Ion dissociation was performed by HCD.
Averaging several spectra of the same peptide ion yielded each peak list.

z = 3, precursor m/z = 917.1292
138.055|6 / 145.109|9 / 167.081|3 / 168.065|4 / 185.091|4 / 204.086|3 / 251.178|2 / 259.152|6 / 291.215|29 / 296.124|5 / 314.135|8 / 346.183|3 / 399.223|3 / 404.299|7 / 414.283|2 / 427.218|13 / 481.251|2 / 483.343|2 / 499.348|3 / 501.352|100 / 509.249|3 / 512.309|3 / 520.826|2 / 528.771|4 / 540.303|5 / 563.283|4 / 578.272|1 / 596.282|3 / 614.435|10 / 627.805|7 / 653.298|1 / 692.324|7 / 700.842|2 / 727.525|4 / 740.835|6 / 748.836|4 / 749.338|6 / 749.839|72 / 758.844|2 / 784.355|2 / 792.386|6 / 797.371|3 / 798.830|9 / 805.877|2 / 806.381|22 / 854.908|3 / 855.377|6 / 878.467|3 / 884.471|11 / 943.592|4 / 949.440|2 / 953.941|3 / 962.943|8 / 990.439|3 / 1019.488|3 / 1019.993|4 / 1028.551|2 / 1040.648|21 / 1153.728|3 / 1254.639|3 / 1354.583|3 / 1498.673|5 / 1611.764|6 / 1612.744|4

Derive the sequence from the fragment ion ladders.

The precursor sits at m/z 917.1292 with charge 3+, so the neutral mass is 2748.366 Da.

y fragments, read from the C-terminus, starting with one water and one proton (19.018):
y1 291.215: +272.197 = K(+144.10)
y2 404.299: +113.084 = L/I
y3 501.352: +97.053 = P
y4 614.435: +113.083 = L/I
y5 727.525: +113.090 = L/I
y7 943.592: +216.067 = a gap, perhaps D + T, or E + S
y8 1040.648: +97.056 = P
y9 1153.728: +113.080 = L/I
MH+ - last y ion: 1595.65 = an unread stretch

We read the b series from the N-terminus, starting from a proton (1.007):
b1 259.152: +258.145 = N with the terminal +144.10
b2 346.183: +87.031 = S
b3 509.249: +163.066 = Y
b4 596.282: +87.033 = S
b5 653.298: +57.016 = G

b 653.298 plus y 1153.728 differs from the neutral mass plus two protons by 943.35 = an unread stretch

Sequence with mass gaps: (+144.10)-NSYSG[943.35 Da]LP[216.067 Da]LLPLK(+144.10). L is written for L/I.

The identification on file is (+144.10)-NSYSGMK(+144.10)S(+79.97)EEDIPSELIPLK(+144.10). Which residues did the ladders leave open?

The gap of 943.35 is MK(+144.10)S(+79.97)EED, calculated 943.348.
The gap of 216.067 is SE, calculated 216.075.
Whole peptide: calculated 2748.366 Da, measured 2748.366.

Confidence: 0.99
Marked peaks: cleaved tag at 145.109, PS-H2O internal at 167.081, PS internal at 185.091, y3^2+ at 251.178, b1 at 259.152, y1 at 291.215, PSE-H2O internal at 296.124, PSE internal at 314.135, b2 at 346.183, y2 at 404.299, IPSE internal at 427.218, a3 at 481.251, y3-H2O at 483.343, y3 at 501.352, b3 at 509.249, y8-NH3^2+ at 512.309, y8^2+ at 520.826, b7^2+ at 528.771, PSELI internal at 540.303, b8-H3PO4^2+ at 563.283, b4-H2O at 578.272, b4 at 596.282, y4 at 614.435, b9-H3PO4^2+ at 627.805, b5 at 653.298, b10-H3PO4^2+ at 692.324, y5 at 727.525, b11-H3PO4^2+ at 749.839, b11^2+ at 798.830, b12-H3PO4^2+ at 806.381, b13-H3PO4^2+ at 854.908, b12^2+ at 855.377, parent-H3PO4^3+ at 884.471, y7 at 943.592, b15-H3PO4^2+ at 962.943, b16-H3PO4^2+ at 1019.488, b16-H3PO4^2+ iso1 at 1019.993, y16-H3PO4^2+ at 1028.551, y8 at 1040.648, y9 at 1153.728, b11-H3PO4 at 1498.673, b12-H3PO4 at 1611.764, b12-H3PO4 iso1 at 1612.744